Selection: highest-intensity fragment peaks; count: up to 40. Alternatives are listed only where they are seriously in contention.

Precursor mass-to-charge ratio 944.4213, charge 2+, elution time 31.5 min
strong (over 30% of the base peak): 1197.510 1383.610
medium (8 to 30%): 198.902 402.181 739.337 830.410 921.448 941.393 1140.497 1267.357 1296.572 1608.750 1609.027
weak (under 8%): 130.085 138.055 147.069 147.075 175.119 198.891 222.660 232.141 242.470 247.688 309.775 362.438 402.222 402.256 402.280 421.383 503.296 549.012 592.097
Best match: SSQTTSVGAQSDSGFSEGR, probability 90%
Chemical formula: C74H118N24O34; Theoretical neutral mass: 1886.8242 Da; Share of listed intensity explained: 49%; Cleavages seen: 8 of 18; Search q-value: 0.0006; From protein: Ran binding protein 9-related (A0A3Q0KM15); Position in protein: 858-876; Order not shown by the fragments: S1-T5, A9-Q10, S11-D12, S13-E17
What each peak is:
- a2, 147.075
- y1, 175.119
- y2, 232.141
- y7, 739.337
- y9, 941.393
- y11, 1140.497
- y12, 1197.510
- y13, 1296.572
- y14, 1383.610

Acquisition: Organism(s): Schistosoma mansoni. The sample was digested using trypsin. MS/MS acquired on Q Exactive HF.